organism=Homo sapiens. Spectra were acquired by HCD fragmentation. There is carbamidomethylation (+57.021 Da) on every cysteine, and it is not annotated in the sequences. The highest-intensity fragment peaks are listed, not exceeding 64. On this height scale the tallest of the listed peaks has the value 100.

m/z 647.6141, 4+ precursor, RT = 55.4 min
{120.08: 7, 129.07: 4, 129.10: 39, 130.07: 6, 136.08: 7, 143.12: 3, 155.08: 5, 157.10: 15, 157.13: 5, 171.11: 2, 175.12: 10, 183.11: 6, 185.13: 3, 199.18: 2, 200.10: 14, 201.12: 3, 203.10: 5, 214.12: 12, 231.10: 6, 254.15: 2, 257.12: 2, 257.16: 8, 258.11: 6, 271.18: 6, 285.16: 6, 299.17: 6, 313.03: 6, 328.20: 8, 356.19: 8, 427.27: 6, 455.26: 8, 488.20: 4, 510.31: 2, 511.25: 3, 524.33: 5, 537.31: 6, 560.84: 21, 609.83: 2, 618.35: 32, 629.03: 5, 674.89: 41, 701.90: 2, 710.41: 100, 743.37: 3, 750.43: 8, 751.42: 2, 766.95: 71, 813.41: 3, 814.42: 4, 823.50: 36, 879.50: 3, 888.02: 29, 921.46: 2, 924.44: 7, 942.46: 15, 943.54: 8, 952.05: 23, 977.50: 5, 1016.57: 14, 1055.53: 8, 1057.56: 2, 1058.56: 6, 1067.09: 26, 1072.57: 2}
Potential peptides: {"GVGAAVTEQELLALDTIRPEHVLR": "near certain"}
Mass error: +5.5 ppm; Share of listed intensity explained: 88%; From protein: Protein unc-119 homolog B (UNC119B, A6NIH7); Position in protein: 52-75; Organism: Homo sapiens; Measured neutral mass: 2586.427 Da
Peak labels: 129.07 -> int GA; 129.10 -> a2; 143.12 -> int AV-28; 157.10 -> b2; 157.13 -> int LA-28; 171.11 -> int AV; 175.12 -> y1; 183.11 -> int VT-18; 185.13 -> int LA; 200.10 -> int GAA; 201.12 -> int VT; 203.10 -> int TE-28; 214.12 -> b3; 231.10 -> int TE; 257.16 -> a4; 258.11 -> int EQ; 271.18 -> y2-17; 285.16 -> b4; 299.17 -> int VGAA; 328.20 -> a5; 356.19 -> b5; 427.27 -> a6; 455.26 -> b6; 488.20 -> int TEQE; 510.31 -> y8^2; 524.33 -> y4; 560.84 -> y9^2; 609.83 -> y10-17^2; 618.35 -> y10^2; 674.89 -> y11^2; 701.90 -> y12-17^2; 710.41 -> y12^2; 750.43 -> y6; 766.95 -> y13^2; 813.41 -> b9; 823.50 -> y14^2; 879.50 -> y15-17^2; 888.02 -> y15^2; 924.44 -> b10-18; 942.46 -> b10; 943.54 -> y16-17^2; 952.05 -> y16^2; 1016.57 -> y17^2; 1067.09 -> y18^2